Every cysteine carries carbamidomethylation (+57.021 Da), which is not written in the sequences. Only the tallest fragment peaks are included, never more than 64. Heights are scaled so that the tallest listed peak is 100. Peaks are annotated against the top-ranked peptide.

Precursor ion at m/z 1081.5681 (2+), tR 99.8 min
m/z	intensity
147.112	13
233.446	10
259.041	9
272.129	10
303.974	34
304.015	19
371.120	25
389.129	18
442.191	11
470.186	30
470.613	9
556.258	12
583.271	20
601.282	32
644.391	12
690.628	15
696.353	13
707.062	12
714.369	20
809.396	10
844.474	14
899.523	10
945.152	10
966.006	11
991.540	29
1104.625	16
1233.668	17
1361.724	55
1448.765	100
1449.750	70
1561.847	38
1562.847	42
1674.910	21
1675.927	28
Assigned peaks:
ion	m/z
y1	147.112
b4-H2O	371.120
b4	389.129
b5-H2O	470.186
b6-H2O	583.271
b6	601.282
y6	644.391
b7-H2O	696.353
b7	714.369
y8	844.474
y9	991.540
y10	1104.625
y11	1233.668
y13	1361.724
y14	1448.765
y15	1561.847
y15 iso1	1562.847
y16	1674.910
y16 iso1	1675.927
Peptide candidates: {"ESGDVLLSGAEIFAELGEVVK": 0.99}
Mods: none
Monoisotopic mass: 2161.1154 Da
Precursor mass error: +2.9 ppm
Matched intensity: 68%
Backbone bonds with an ion: 11 of 20
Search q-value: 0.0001
Protein: Ketimine reductase mu-crystallin (CRYM, Q2KHX6)
Residues whose order the peaks leave open: E1-D4, G9-A10, A14-E15, L16-V20

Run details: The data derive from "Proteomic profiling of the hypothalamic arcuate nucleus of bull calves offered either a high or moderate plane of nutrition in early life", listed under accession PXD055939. Taxon: Bos taurus. Sample details: material: hypothalamic arcuate nucleus. Digestion protease: trypsin. The instrument was Q Exactive HF, and the fragmentation method was HCD.